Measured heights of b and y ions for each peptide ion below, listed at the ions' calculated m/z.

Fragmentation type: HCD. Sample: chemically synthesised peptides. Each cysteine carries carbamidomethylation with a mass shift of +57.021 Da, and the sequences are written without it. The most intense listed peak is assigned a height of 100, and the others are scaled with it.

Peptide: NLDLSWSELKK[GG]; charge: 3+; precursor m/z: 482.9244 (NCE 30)
228.134	41 = b2
251.671	2 = y3^2
261.156	3 = y1
343.161	21 = b3
359.708	7 = y5^2
389.251	37 = y2
452.748	11 = y6^2
456.245	7 = b4
496.264	6 = y7^2
502.335	46 = y3
543.277	10 = b5
552.806	4 = y8^2
610.320	5 = y9^2
631.377	45 = y4
718.409	100 = y5
904.489	27 = y6
991.521	38 = y7

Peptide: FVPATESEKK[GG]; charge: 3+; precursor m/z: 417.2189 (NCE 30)
247.144	36 = b2
261.156	4 = y1
389.251	43 = y2
502.256	73 = y8^2
518.293	11 = y3
605.325	52 = y4
734.368	31 = y5
835.416	100 = y6
906.453	64 = y7

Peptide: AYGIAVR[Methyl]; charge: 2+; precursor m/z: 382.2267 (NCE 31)
189.135	20 = y1
235.108	10 = b2
288.203	3 = y2
292.129	7 = b3
359.240	22 = y3
472.324	11 = y4
529.346	100 = y5
692.409	7 = y6

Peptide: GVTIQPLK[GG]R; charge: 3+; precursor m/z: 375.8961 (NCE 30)
157.097	16 = b2
175.119	14 = y1
258.145	6 = b3
314.200	12 = y4^2
417.257	19 = y2
530.341	8 = y3
627.394	100 = y4
755.452	32 = y5